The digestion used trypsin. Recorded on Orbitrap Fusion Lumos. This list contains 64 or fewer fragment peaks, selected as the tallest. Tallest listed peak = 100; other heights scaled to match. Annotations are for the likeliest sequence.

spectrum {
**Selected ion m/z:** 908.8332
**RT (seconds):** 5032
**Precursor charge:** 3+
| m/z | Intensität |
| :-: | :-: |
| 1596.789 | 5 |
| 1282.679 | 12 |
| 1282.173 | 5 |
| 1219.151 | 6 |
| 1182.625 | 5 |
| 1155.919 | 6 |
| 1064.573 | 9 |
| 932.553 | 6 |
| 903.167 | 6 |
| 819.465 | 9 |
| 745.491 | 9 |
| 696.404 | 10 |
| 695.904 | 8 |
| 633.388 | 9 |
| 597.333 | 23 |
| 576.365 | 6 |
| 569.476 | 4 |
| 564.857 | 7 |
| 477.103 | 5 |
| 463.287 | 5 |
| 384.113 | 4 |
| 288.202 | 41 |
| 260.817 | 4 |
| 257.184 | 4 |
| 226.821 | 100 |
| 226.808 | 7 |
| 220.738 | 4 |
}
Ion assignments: {"288.202": "y2+", "463.287": "b2+", "564.857": "y7++", "576.365": "b3+", "597.333": "y5+", "633.388": "b4+", "695.904": "y9++", "696.404": "y6+", "819.465": "b5+", "903.167": "p-NH3+++", "932.553": "b6+", "1064.573": "b14++", "1219.151": "b17++", "1596.789": "b12+"}
What it could be:
  [+304.2071]-GTLGWIETGDFDK[+304.2071]VPPDLR (high)
PTMs: a TMTpro tag on the N-terminus and a TMTpro tag on K13; Molecular formula: C112[13C]14H196N26[15N]4O36; Mass error: -0.1 ppm; Matched intensity: 47%; Backbone bonds with an ion: 10 of 18; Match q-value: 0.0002; Measured neutral mass: 2723.478 Da; Stretches of unproven order: G1-T2, E7-D10, F11-D12, P15-D17, L18-R19